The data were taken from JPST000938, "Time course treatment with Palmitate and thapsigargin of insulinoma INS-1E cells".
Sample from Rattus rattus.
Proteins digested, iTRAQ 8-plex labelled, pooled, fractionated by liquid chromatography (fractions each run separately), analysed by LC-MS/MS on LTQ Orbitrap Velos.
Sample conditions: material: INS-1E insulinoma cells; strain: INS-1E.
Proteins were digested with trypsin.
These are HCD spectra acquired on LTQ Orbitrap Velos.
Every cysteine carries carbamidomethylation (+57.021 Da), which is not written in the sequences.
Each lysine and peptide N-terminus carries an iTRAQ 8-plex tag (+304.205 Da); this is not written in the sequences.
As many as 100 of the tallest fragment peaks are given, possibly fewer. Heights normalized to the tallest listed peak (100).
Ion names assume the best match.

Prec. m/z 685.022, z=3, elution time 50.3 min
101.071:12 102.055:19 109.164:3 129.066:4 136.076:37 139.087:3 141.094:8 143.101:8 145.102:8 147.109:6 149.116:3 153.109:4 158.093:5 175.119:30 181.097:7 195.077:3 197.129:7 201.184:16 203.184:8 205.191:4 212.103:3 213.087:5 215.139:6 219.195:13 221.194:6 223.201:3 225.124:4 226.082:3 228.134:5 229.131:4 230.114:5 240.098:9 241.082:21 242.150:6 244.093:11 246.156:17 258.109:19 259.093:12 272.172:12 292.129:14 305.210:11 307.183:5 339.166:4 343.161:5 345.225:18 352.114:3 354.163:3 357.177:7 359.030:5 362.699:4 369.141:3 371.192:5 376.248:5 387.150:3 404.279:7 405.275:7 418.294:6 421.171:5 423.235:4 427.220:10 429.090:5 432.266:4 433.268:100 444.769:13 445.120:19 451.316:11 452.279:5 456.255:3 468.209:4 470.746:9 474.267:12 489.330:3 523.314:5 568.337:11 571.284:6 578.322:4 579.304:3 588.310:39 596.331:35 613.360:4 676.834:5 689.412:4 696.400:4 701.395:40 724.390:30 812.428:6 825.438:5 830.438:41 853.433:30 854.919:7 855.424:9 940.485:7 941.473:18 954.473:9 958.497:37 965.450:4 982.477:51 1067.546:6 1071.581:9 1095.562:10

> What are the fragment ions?
175.12 y1 +R
246.16 y2 +A
345.23 y3 +V
474.27 y4 +E
588.31 y5 +N
701.40 y6 +L
830.44 y7 +E
958.50 y8 +Q
1071.58 y9 +I
433.27 b1 +Q
596.33 b2 +Y
724.39 b3 +Q
853.43 b4 +E
982.48 b5 +E
1095.56 b6 +I
158.09 y1-NH3
229.13 y2-NH3
456.26 y4-H2O
571.28 y5-NH3
812.43 y7-H2O
940.49 y8-H2O
941.47 y8-NH3
470.75 y8-H2O^2+
578.32 b2-H2O
579.30 b2-NH3
965.45 b5-NH3
405.28 a1
568.34 a2
696.40 a3
825.44 a4
954.47 a5
226.08 int(NE-H2O)
228.13 int(LN)
230.11 int(QE-CO)
240.10 int(QE-H2O)
241.08 int(EE-H2O)
242.15 int(IQ)
244.09 int(NE)
258.11 int(QE)
259.09 int(EE)
292.13 int(YQ)
339.17 int(ELN-H2O)
343.16 int(NEV)
357.18 int(ELN)
369.14 int(QEE-H2O)
371.19 int(EIQ)
387.15 int(QEE)
421.17 int(YQE)
101.07 Imm-Q
102.06 Imm-E
136.08 Imm-Y
305.21 cleaved tag

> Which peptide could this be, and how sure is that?
QYQEEIQELNEVAR (confidence 0.99)

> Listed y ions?
y1, y2, y3, y4, y5, y6, y7, y8 and y9.

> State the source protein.
FGFR1 oncogene partner 2 homolog (Fgfr1op2, Q6TA25, Rattus norvegicus), residues 45 to 58.